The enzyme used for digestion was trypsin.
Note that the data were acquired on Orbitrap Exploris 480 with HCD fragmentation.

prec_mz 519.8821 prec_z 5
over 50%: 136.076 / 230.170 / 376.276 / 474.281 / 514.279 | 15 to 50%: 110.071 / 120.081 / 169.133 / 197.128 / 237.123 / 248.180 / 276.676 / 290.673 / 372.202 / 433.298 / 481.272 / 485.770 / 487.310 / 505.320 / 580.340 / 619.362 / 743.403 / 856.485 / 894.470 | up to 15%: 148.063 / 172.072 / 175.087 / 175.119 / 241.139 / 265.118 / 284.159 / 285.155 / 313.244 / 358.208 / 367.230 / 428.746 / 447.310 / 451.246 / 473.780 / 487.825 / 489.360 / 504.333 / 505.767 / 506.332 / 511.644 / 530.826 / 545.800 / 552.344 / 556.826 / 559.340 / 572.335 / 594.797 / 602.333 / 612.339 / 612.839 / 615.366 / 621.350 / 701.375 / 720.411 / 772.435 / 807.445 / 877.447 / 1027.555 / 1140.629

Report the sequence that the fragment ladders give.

In neutral form, the 5+ precursor at m/z 519.8821 has a mass of 2594.374 Da.

y-ion series, C-terminus onward, starting at 19.018 (water plus a proton):
y1 376.276: +357.258 = K(+229.16)
y2 505.320: +129.044 = E
y3 619.362: +114.042 = N
y4 720.411: +101.049 = T
y5 807.445: +87.034 = S
y6 894.470: +87.025 = S
MH+ minus the last y ion: 1700.91 = a gap of unknown composition

Take a proton (1.007) as the start and read the b series from the N-terminus:
b1 367.230: +366.223 = H with the terminal +229.16
b2 481.272: +114.042 = N
b3 580.340: +99.068 = V
b4 743.403: +163.063 = Y
b5 856.485: +113.082 = L/I
b7 1027.555: +171.070 = a gap that could be G + N
b8 1140.629: +113.074 = L/I

The complement of y 894.470 lies 561.29 from b 1140.629: a gap of unknown composition

Partial sequence: [TMT6plex]-HNVYL[171.070]L[561.29]SSTNEK[TMT6plex]. L stands for leucine or isoleucine, which have the same mass.

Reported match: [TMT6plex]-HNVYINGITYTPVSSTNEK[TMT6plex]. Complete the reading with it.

Gap 171.070 -> NG (171.064)
Gap 561.29 -> TYTPV (561.280)
The whole peptide comes to 2594.375 Da, against 2594.374 measured.

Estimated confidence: confident, 99%
Marked peaks:
| m/z | ion |
|---|---|
| 110.071 | Imm-H |
| 136.076 | Imm-Y |
| 169.133 | internal PV-CO |
| 172.072 | internal NG |
| 197.128 | internal PV |
| 230.170 | whole tag |
| 237.123 | internal TY-CO |
| 241.139 | b2++ |
| 265.118 | internal TY |
| 284.159 | internal PVS |
| 285.155 | internal ING |
| 290.673 | b3++ |
| 367.230 | b1+ |
| 372.202 | b4++ |
| 376.276 | y1+ |
| 428.746 | b5++ |
| 481.272 | b2+ |
| 485.770 | b6++ |
| 487.310 | y2-H2O+ |
| 505.320 | y2+ |
| 505.767 | b7-NH3++ |
| 514.279 | b7++ |
| 545.800 | y8++ |
| 552.344 | a3+ |
| 580.340 | b3+ |
| 602.333 | y3-NH3+ |
| 612.339 | b9-H2O++ |
| 612.839 | b9-NH3++ |
| 619.362 | y3+ |
| 621.350 | b9++ |
| 720.411 | y4+ |
| 743.403 | b4+ |
| 807.445 | y5+ |
| 856.485 | b5+ |
| 877.447 | y6-NH3+ |
| 894.470 | y6+ |
| 1027.555 | b7+ |
| 1140.629 | b8+ |